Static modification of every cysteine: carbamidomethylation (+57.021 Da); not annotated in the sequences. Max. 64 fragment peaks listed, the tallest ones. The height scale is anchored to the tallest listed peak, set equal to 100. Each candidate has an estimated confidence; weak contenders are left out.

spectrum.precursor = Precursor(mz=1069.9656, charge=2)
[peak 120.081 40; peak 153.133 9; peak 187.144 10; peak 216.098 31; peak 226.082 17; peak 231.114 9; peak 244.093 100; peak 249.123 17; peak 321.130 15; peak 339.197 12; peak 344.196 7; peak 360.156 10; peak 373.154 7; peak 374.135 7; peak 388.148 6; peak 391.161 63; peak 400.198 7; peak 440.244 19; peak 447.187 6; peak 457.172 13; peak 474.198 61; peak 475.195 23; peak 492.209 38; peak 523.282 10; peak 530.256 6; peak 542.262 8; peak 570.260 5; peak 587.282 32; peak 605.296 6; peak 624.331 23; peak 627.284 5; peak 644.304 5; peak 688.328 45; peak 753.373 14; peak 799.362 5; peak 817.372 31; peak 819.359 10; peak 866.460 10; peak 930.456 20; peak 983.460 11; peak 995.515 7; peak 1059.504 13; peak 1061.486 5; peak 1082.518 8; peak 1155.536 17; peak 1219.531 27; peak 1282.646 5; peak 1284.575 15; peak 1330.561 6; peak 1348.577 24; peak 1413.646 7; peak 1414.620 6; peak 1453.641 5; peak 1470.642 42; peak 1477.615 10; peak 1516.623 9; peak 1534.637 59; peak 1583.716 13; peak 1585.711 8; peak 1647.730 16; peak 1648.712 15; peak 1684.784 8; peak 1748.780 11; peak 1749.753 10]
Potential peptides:
1. NEFTLGEECELETM[+15.9949]TGEK[+6.0201], probability 0.99
Modifications: oxidation on M14 and a heavy SILAC label on K18; Elemental formula: C81[13C]6H137N21O37S2; Mass error: +1.8 ppm; Matched intensity: 81%; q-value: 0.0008; From protein: Fatty acid-binding protein, liver (Fabp1, P12710); Location: 61-78; Observed mass: 2137.917 Da; Residues whose order the peaks leave open: N1-E2, G16-E17
Fragment matches: imm F (120.081), y1 (153.133), a2 (216.098), b2-H2O (226.082), int(FT-H2O) (231.114), b2 (244.093), int(FT) (249.123), y3 (339.197), b3-H2O (373.154), b3-NH3 (374.135), b3 (391.161), y4 (440.244), b4-H2O (474.198), b4 (492.209), y5-CH4SO (523.282), y9(2+) (530.256), y5-NH3 (570.260), y5 (587.282), b5 (605.296), y6-CH4SO (624.331), b6-H2O (644.304), y6 (688.328), y7-CH4SO (753.373), y7-H2O (799.362), y7 (817.372), y8-CH4SO (866.460), y8 (930.456), y9 (1059.504), y10-CH4SO (1155.536), y10 (1219.531), y11-CH4SO (1284.575), y11-H2O (1330.561), y11 (1348.577), y13-CH4SO (1470.642), y12 (1477.615), y13-H2O (1516.623), y13 (1534.637), y14-CH4SO (1583.716), y14 (1647.730), y15 (1748.780)

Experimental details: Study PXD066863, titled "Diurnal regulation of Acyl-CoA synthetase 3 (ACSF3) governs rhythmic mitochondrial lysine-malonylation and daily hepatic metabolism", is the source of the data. This one is from Mus musculus. Sample details: material: liver; genotype: Acsf3 knockdown (sh-Acsf3); time: 21 hour; extract: anti-malonyl-lysine antibody enrichment; spike-in: heavy SILAC liver reference mix. The proteins underwent trypsin digestion. These are HCD spectra acquired on Orbitrap Exploris 480.